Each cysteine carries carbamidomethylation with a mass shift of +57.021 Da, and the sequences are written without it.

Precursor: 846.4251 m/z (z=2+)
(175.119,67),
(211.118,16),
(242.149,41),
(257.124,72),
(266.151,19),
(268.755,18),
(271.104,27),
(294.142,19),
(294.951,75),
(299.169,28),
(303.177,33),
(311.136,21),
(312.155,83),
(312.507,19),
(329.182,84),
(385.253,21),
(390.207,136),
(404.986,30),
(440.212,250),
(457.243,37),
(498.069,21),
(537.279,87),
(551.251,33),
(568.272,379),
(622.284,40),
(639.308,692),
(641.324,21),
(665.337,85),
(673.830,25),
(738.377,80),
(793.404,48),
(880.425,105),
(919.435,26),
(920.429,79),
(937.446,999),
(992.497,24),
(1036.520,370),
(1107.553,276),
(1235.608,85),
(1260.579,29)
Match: QSLQQAVGSQQFSQR, probability 98%
PTMs: none
Monoisotopic mass: 1690.8387 Da
Precursor error: -1.8 ppm
Matched intensity: 91%
Backbone bonds with an ion: 12 of 14
Protein: Mastermind-like protein 2 (MAML2, Q8IZL2)
Protein positions: 998-1012
Organism: Homo sapiens
Neutral mass: 1690.836 Da
Order not shown by the fragments: Q1-L3
Peak assignments:
ion	m/z
y1	175.119
internal LQ	242.149
internal QQ	257.124
internal QAV	299.169
y2	303.177
b3-NH3	312.155
b3	329.182
y3	390.207
b4-NH3	440.212
b4	457.243
y4	537.279
b5-NH3	568.272
b6-NH3	639.308
y5	665.337
y12-NH3++	673.830
b7-NH3	738.377
y6	793.404
y7	880.425
y8-H2O	919.435
y8-NH3	920.429
y8	937.446
y9	1036.520
y10	1107.553
y11	1235.608

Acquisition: Source organism: Homo sapiens. Ions fragmented via HCD.